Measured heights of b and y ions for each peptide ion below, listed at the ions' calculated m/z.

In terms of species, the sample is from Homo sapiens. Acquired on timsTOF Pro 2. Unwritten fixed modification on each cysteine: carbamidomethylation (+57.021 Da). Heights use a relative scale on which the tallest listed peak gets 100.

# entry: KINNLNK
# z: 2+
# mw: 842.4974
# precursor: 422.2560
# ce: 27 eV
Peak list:
356.23	26% = b3
488.28	46% = y4
583.36	35% = b5
602.33	100% = y5
697.40	23% = b6
715.41	45% = y6
END

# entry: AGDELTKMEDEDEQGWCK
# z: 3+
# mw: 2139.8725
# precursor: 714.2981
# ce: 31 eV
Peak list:
307.14	43% = y2
373.14	35% = b4
404.18	55% = y6++
461.69	100% = y7++
486.22	9% = b5
493.22	70% = y3
545.74	50% = b10++
550.24	55% = y4
587.27	32% = b6
678.30	52% = y5
713.77	18% = y11++
715.36	42% = b7
732.30	29% = b13++
796.33	64% = b14++
807.35	27% = y6
824.84	39% = b15++
828.34	39% = y13++
884.88	20% = y14++
922.37	19% = y7
949.40	56% = y15++
975.45	20% = b9
1006.91	36% = y16++
1051.41	7% = y8
1090.47	31% = b10
1166.44	34% = y9
1219.51	17% = b11
1334.54	9% = b12
1426.52	27% = y11
1648.66	36% = b15
END

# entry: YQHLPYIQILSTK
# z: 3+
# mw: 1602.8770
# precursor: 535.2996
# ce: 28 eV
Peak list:
448.28	17% = y4
542.27	68% = b4
561.36	81% = y5
639.32	32% = b5
689.42	100% = y6
802.39	14% = b6
END

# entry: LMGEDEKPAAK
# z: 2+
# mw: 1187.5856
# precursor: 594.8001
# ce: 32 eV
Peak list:
218.15	29% = y2
245.13	20% = b2
289.19	31% = y3
302.15	25% = b3
386.24	100% = y4
514.33	41% = y5
546.22	10% = b5
643.38	23% = y6
758.40	56% = y7
803.36	22% = b7
887.45	19% = y8
900.41	15% = b8
944.47	50% = y9
971.45	26% = b9
1075.51	26% = y10
END

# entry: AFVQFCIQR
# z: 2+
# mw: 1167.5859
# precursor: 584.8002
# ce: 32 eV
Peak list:
219.11	11% = b2
318.18	43% = b3
416.26	78% = y3
576.29	82% = y4
723.36	55% = y5
851.42	35% = y6
950.49	100% = y7
END

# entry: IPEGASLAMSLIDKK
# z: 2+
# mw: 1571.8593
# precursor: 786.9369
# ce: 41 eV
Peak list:
275.21	59% = y2
340.19	51% = b3
390.23	24% = y3
397.21	31% = b4
468.25	100% = b5
503.32	57% = y4
555.28	28% = b6
616.40	11% = y5
668.36	29% = b7
703.43	44% = y6
739.40	25% = b8
834.48	11% = y7
870.44	11% = b9
905.51	78% = y8
957.47	11% = b10
1018.60	30% = y9
1070.56	24% = b11
1105.63	71% = y10
1183.64	37% = b12
1233.69	62% = y12
1298.67	11% = b13
1362.73	11% = y13
1459.78	13% = y14
END

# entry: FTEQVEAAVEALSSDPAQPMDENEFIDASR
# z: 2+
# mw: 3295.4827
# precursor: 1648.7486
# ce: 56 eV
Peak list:
605.29	22% = b5
734.34	46% = b6
975.48	40% = b9
1175.56	44% = b11
1288.64	52% = b12
1423.62	70% = y12
1551.67	20% = y13
1577.73	100% = b15
END

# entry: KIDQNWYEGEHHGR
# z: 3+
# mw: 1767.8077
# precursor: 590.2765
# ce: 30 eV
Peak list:
369.20	72% = y3
506.26	43% = y4
585.76	32% = y9++
599.31	12% = b5
635.30	49% = y5
642.78	40% = y10++
692.32	100% = y6
785.39	17% = b6
821.36	14% = y7
984.43	42% = y8
END

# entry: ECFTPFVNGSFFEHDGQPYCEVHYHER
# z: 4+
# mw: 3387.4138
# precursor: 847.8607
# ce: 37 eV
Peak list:
290.08	76% = b2
371.17	61% = y5++
437.15	98% = b3
441.22	74% = y3
538.20	56% = b4
604.28	36% = y4
695.30	100% = y10++
741.34	45% = y5
782.32	24% = b6
840.41	26% = y6
845.36	43% = y13++
881.39	49% = b7
969.45	37% = y7
1051.94	74% = y16++
1052.45	13% = b9
1125.48	61% = y17++
1129.48	27% = y8
1130.48	24% = b19++
1197.50	74% = y19++
1254.52	82% = y20++
1377.59	26% = y22++
1389.60	18% = y10
1426.12	15% = y23++
END

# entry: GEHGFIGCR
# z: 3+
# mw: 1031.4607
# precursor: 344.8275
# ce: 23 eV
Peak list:
324.13	60% = b3
335.15	100% = y2
381.15	44% = b4
392.17	91% = y3
505.26	42% = y4
528.22	82% = b5
709.35	52% = y6
END

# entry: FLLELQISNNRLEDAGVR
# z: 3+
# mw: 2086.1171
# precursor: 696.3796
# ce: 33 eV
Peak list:
261.16	61% = b2
374.24	44% = b3
402.25	89% = y4
503.29	22% = b4
515.28	28% = y9++
517.27	48% = y5
572.30	42% = y10++
615.81	52% = y11++
616.37	45% = b5
672.35	41% = y12++
736.38	88% = y13++
744.43	30% = b6
759.40	11% = y7
792.93	83% = y14++
857.45	100% = y15++
913.99	95% = y16++
915.50	26% = y8
970.53	52% = y17++
END

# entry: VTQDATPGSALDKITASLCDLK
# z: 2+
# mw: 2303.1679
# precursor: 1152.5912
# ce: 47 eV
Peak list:
260.20	32% = y2
535.25	46% = y4
616.29	30% = b6
648.34	19% = y5
1148.63	16% = y10
1156.55	14% = b12
1263.66	100% = y11
1284.64	30% = b13
END